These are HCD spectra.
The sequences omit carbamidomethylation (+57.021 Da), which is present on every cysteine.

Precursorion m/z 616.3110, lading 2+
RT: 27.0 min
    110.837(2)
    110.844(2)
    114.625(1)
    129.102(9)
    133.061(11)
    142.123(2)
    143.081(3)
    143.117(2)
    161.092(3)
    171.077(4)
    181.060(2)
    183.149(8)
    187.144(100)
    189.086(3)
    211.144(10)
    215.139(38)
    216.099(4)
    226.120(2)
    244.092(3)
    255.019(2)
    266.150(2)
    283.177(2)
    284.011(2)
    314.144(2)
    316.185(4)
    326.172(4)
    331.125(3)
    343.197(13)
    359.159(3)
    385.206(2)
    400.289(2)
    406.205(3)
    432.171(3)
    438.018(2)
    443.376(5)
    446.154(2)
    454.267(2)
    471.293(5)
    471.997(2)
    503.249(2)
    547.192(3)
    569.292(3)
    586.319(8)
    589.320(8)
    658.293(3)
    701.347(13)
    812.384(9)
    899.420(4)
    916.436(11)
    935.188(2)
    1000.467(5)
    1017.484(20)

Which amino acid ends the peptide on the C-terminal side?
Asparagine [N].

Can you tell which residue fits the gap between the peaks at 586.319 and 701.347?
That is a gap of 115.028, so it matches aspartate (D) (residue mass 115.027).

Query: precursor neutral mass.
1230.607 Da [(m/z − 1.00728) × 2].

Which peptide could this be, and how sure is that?
TLTSQDDKPLN 99%

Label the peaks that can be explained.
133.061 [y1]; 161.092 [internal TS-CO]; 171.077 [internal TS-H2O]; 183.149 [internal PL-CO]; 187.144 [a2]; 189.086 [internal TS]; 211.144 [internal PL]; 215.139 [b2]; 216.099 [internal SQ]; 244.092 [internal QD]; 316.185 [b3]; 326.172 [y3-NH3]; 331.125 [internal SQD]; 343.197 [y3]; 359.159 [internal DDK]; 385.206 [b4-H2O]; 406.205 [y7-H2O 2+]; 432.171 [internal TSQD]; 446.154 [internal SQDD]; 454.267 [y4-NH3]; 471.293 [y4]; 569.292 [y5-NH3]; 586.319 [y5]; 701.347 [y6]; 812.384 [y7-NH3]; 916.436 [y8]; 1000.467 [y9-NH3]; 1017.484 [y9]

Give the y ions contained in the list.
y1, y3, y4, y5, y6, y8 and y9.

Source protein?
NF-kappa-B-activating protein (NKAP, Q8N5F7), residues 298 to 308.

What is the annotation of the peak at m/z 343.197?
Ion y3 is the peak at m/z 343.197: the last 3 residues (PLN), charge 1+.

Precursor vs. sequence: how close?
Calculation gives m/z 616.3119, hence an error of -1.4 ppm.